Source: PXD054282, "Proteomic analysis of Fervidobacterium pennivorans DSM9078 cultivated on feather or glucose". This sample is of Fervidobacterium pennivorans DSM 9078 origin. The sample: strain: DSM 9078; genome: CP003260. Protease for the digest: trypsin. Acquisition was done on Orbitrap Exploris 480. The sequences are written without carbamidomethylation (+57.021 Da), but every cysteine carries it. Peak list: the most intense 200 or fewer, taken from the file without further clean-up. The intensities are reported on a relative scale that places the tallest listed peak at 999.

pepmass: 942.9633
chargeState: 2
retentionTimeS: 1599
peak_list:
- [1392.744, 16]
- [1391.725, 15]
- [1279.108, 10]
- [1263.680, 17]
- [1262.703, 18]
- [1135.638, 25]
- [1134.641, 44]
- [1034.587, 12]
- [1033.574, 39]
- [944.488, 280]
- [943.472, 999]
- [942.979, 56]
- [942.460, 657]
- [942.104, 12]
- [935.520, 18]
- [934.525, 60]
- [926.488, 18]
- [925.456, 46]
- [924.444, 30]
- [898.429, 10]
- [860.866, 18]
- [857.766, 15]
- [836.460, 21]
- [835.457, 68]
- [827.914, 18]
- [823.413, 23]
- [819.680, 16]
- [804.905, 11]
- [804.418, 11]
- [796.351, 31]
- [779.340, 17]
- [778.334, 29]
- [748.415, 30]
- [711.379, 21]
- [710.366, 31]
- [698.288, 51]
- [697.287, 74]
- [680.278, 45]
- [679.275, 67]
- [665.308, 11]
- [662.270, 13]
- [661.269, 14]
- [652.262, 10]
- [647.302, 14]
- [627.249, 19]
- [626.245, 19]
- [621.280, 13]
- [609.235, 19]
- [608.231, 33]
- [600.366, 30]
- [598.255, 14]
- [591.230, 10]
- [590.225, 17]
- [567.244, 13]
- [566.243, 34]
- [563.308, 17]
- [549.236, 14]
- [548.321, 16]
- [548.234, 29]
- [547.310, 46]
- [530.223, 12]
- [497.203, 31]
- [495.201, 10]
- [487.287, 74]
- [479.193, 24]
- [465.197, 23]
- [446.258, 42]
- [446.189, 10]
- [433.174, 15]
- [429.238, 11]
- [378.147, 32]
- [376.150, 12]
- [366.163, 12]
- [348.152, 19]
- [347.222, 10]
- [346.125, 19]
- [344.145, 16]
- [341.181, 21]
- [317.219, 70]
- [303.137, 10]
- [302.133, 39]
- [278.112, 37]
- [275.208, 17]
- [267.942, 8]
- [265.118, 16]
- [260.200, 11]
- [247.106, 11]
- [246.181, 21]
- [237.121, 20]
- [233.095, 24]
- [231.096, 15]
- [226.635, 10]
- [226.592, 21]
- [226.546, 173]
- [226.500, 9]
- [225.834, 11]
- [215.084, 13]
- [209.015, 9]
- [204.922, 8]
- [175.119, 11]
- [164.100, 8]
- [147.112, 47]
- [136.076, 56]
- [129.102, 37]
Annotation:
mz,ion
129.102,y1-H2O
136.076,immonium Y
147.112,y1
260.200,y2
278.112,b2
346.125,internal SEE
347.222,y3
563.308,y5
748.415,y7
804.418,y15++
835.457,y8
836.460,y8 iso1
934.525,y9
935.520,y9 iso1
1033.574,y10
1034.587,y10 iso1
1134.641,y11
1135.638,y11 iso1
1262.703,y12
1391.725,y13
Best hit: YNSEEQTVVSGKSESIK (confident, 99%)
Modifications: none | Intensity explained: 13% | Protein match: Malonyl CoA-acyl carrier protein transacylase (Ferpe_0888, H9UBV7) | Taxon: Fervidobacterium pennivorans